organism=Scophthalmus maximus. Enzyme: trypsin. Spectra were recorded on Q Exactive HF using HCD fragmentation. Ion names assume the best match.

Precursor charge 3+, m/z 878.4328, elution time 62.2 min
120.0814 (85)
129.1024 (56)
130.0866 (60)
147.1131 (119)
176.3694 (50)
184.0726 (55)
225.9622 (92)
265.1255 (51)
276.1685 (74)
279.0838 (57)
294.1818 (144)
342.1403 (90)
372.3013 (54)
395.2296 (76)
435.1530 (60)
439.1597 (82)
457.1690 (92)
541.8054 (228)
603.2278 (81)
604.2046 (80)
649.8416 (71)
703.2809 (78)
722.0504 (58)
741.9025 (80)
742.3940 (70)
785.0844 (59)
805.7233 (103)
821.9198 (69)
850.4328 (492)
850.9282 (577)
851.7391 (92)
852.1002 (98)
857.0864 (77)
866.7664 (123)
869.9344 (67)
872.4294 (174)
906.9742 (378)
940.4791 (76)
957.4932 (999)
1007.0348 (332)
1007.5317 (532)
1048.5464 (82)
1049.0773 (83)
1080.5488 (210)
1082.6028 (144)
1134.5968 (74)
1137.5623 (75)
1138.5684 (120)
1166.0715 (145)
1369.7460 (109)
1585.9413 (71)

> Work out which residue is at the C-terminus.
K (lysine).

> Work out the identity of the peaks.
120.0814  imm(F)
129.1024  y1-H2O
130.0866  y1-NH3
147.1131  y1
184.0726  b3-H2O
294.1818  y2
342.1403  b5-H2O
395.2296  y3
457.1690  b6-NH3
541.8054  y9++
603.2278  b7-H2O
604.2046  b7-NH3
649.8416  y11++
703.2809  b8-NH3
741.9025  y13++
821.9198  y14++
850.4328  y15++
850.9282  y15++ M+1
872.4294  precursor-H2O+++
906.9742  y16++
957.4932  y17++
1007.0348  y18++
1007.5317  y18++ M+1
1048.5464  y19-CH4SO++
1080.5488  y19++
1082.6028  y9
1137.5623  y20++
1166.0715  y21++

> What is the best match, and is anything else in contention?
GSGTGNM(ox)VTLGC(cam)LATDFRPSSLTFK (0.99)